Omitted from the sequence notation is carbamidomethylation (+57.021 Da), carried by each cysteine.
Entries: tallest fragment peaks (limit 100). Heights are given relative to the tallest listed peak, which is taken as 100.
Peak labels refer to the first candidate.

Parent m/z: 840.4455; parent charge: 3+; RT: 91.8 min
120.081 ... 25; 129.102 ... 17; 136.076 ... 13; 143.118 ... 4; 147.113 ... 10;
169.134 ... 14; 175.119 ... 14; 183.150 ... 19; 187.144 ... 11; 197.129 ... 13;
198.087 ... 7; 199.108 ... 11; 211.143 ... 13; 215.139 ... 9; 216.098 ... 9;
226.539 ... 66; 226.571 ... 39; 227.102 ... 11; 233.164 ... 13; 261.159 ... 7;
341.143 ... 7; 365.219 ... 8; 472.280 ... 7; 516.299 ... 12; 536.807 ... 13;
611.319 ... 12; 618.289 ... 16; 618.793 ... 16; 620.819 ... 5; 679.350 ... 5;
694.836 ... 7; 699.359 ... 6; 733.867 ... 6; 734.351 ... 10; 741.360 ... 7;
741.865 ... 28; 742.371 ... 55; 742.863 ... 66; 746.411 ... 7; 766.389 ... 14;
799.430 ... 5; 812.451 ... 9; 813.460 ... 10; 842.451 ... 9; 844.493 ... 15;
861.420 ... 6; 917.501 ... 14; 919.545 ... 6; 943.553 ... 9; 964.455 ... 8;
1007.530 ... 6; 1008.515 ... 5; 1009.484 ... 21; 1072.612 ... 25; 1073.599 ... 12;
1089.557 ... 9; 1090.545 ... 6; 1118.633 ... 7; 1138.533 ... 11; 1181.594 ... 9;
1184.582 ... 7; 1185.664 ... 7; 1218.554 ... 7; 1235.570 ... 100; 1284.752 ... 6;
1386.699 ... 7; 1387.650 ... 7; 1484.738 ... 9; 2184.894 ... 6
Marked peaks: y(1) = 175.119; y(4) = 516.299; y(5) = 679.350; y(6) = 766.389; y(8) = 1009.484; y(9) = 1138.533; y(10) = 1235.570; y(10)++ = 618.289; b(2) = 261.159; b(7) = 844.493; b(8) = 943.553; b(8)++ = 472.280; b(9) = 1072.612; b(9)++ = 536.807; b(10) = 1185.664; b(11) = 1284.752; y(10)-NH3 = 1218.554; a(2) = 233.164; int PEN = 341.143; imm(F) = 120.081; imm(Y) = 136.076; y(10)++ 13C = 618.793
Interpretation: FILKDNLVELVPENESYPIMR
How sure: very strong
Molecular formula: C115H183N27O34S; Theoretical neutral mass: 2518.3141 Da; Source protein: LexA repressor (lexA, H9UC63); Location: 158-178; Observed mass: 2518.315 Da; Stretches of unproven order: F1-I2, L3-L7, N14-E15, P18-M20

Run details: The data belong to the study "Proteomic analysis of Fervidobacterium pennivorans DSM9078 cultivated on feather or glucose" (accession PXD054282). The sample was taken from Fervidobacterium pennivorans DSM 9078. The sample: strain: DSM 9078; genome: CP003260. Cleaved with trypsin. The instrument in this experiment was Orbitrap Exploris 480.